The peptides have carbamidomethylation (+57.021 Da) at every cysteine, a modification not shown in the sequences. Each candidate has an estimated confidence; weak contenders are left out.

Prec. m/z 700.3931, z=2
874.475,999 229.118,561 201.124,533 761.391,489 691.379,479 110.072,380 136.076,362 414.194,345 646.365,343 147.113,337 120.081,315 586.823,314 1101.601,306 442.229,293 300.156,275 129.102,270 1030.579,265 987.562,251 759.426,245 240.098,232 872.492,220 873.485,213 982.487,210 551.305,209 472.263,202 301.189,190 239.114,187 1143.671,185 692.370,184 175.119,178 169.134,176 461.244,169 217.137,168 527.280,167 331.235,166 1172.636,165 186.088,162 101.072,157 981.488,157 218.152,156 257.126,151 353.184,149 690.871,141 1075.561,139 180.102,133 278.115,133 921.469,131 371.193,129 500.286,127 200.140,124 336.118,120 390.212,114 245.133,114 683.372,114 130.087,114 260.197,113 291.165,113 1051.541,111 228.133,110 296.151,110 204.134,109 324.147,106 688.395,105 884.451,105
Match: QQLGTLAEVEIAK
Assignment confidence: 0.99
Alternative assignments: none in contention
Mods: none; Theoretical neutral mass: 1398.7718 Da; Backbone bonds with an ion: 8 of 12; Protein: Tropomodulin 3 (TMOD3, A0A8V0ZT40); Observed mass: 1398.772 Da
Ion assignments:
a1+	101.07
y1-H2O+	129.10
y1-NH3+	130.09
y1+	147.11
y2-H2O+	200.14
y2-NH3+	201.12
y2+	218.15
b2-H2O+	239.11
b2-NH3+	240.10
b2+	257.13
internal-AEV	300.16
y3+	331.24
b3-NH3+	353.18
y6+	688.40
prec-H2O++	691.38
y7+	759.43
y8+	872.49
y10+	1030.58
b10-H2O+	1051.54
y11+	1143.67

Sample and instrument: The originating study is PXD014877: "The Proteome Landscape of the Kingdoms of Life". The sample: organism: Gallus gallus; fraction: high-pH fraction 7. Proteolytic enzyme: trypsin. Fragmentation was carried out by HCD, with Q Exactive as the instrument.